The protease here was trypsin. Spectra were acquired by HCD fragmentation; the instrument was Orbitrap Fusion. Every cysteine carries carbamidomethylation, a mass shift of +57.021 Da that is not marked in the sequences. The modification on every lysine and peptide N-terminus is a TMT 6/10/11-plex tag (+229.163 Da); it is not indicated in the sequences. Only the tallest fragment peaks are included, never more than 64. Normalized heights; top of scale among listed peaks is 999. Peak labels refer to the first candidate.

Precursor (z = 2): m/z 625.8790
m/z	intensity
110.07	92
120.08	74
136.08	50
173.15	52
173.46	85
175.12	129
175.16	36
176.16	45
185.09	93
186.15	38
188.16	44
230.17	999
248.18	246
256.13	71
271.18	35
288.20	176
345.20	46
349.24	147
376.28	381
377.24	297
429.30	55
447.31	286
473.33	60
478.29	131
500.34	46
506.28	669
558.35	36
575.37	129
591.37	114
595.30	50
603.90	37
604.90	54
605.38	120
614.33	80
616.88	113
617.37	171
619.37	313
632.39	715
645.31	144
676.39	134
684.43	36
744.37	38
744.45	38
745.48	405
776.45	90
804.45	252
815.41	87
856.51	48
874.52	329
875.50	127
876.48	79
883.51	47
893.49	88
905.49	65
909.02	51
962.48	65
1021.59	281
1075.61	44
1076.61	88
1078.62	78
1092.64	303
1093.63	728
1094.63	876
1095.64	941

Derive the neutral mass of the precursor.
Computed: 1249.743 Da. Method: (m/z − 1.00728) × 2.

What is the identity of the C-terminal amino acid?
Lysine (K).

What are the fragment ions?
376.28	y1+ +K
447.31	y2+ +A
575.37	y3+ +Q
632.39	y4+ +G
745.48	y5+ +I
874.52	y6+ +E
377.24	b1+ +F
506.28	b2+ +E
619.37	b3+ +I
676.39	b4+ +G
804.45	b5+ +Q
429.30	y2-H2O+
558.35	y3-NH3+
856.51	y6-H2O+
349.24	a1+
478.29	a2+
591.37	a3+
776.45	a5+
616.88	precursor-H2O++
617.37	precursor-NH3++
120.08	immonium F
230.17	tag ion

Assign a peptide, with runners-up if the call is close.
FEIGQAK - 0.99

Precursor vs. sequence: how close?
-0.1 ppm, based on a calculated m/z of 625.8791.

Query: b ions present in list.
b1, b2, b3, b4 and b5.

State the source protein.
Transketolase-like protein 1 (TKTL1, P51854), residues 461 to 467; it is shared, with other genes numbering 1.

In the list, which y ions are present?
y1, y2, y3, y4, y5 and y6.